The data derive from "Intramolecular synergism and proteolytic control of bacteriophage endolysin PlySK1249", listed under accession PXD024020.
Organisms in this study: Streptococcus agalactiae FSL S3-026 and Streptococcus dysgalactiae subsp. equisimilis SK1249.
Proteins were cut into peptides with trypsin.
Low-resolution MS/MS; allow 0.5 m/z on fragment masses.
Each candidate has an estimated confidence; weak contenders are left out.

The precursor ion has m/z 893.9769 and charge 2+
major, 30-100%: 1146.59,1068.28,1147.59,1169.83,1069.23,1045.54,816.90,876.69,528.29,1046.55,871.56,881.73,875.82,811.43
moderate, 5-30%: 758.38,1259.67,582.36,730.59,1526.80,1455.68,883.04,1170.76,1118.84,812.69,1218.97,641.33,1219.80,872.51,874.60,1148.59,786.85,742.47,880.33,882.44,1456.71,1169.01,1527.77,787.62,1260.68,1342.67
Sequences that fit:
1) DVIEAITFSTQHLANK	almost certain, 99%
Mods: none
Molecular formula: C79H127N21O26
Calculated mass: 1785.9261 Da
Error: +7.3 ppm
Bonds covered: 10 of 15
Observed mass: 1785.939 Da
Termini: one end was not made by the enzyme
Peak labels:
528.29 b5+
582.36 y5+
641.33 b6+
730.59 y13++
742.47 b7+
786.85 y14++
811.43 y7+
1045.54 y9+
1046.55 y9+ isotope
1146.59 y10+
1147.59 y10+ isotope
1259.67 y11+
1260.68 y11+ isotope
1342.67 b12+
1455.68 b13+
1456.71 b13+ isotope
1526.80 b14+
1527.77 b14+ isotope